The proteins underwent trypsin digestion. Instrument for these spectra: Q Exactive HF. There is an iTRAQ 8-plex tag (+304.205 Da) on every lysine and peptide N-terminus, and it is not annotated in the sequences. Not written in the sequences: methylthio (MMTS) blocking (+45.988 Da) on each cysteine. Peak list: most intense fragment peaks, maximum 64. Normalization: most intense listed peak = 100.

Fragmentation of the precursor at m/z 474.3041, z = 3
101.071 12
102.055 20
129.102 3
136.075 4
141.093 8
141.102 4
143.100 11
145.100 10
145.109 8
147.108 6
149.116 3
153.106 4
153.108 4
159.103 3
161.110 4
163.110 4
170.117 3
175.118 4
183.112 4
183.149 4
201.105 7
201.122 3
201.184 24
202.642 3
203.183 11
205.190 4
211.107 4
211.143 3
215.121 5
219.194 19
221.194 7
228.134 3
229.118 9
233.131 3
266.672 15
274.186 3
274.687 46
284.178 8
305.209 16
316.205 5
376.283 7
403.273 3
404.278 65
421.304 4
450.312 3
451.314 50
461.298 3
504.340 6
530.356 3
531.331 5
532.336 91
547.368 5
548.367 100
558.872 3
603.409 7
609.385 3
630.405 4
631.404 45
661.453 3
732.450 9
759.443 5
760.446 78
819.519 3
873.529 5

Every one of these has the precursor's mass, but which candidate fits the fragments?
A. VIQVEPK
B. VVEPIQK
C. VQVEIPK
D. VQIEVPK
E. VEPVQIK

Choose C, VQVEIPK.

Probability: 99%
Fragment annotation: 451.31 y1 +K, 548.37 y2 +P, 274.69 y2^2+, 661.45 y3 +I, 404.28 b1 +V, 532.34 b2 +Q, 631.40 b3 +V, 760.45 b4 +E, 873.53 b5 +I, 530.36 y2-H2O, 376.28 a1, 504.34 a2, 603.41 a3, 732.45 a4, 183.15 IP-CO internal, 201.12 VE-CO internal, 211.11 VE-H2O internal, 211.14 IP internal, 228.13 QV internal, 229.12 VE internal, 101.07 Imm-Q, 102.06 Imm-E, 305.21 intact tag